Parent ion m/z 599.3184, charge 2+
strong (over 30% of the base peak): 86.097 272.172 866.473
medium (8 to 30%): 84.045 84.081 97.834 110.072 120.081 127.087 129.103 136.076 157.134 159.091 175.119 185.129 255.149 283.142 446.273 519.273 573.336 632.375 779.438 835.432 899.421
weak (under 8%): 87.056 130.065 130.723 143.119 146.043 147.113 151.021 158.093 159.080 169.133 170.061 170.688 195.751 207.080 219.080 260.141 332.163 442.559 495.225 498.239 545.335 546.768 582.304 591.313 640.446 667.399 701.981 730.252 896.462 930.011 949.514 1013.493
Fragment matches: immonium L/I 86.097, immonium F 120.081, a2 157.134, y1-17 158.093, y1 175.119, b2 185.129, b3 332.163, y4 446.273, y5 545.335, y6 632.375, y7 779.438, y8 866.473, y9-64 949.514, y9 1013.493
Peptide: IAM(+15.99)SFSVASLR (firm)
Modifications: oxidation on M3
Calculated mass: 1196.6223 Da
Precursor mass error: -0.1 ppm
Intensity explained: 39%
Observed mass: 1196.622 Da

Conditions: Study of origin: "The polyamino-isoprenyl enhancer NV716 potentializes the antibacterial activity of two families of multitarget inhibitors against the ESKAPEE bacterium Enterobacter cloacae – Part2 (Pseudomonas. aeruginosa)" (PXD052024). The sample material stems from Pseudomonas aeruginosa BWHPSA046. Sample details: strain: PAO1; material: total cell lysate; extract: streptavidin enrichment of desthiobiotin-clicked proteins. Protease: trypsin. The instrument was Q Exactive Plus. Multiply charged fragments may be listed at their singly charged m/z, since the data were charge-deconvoluted.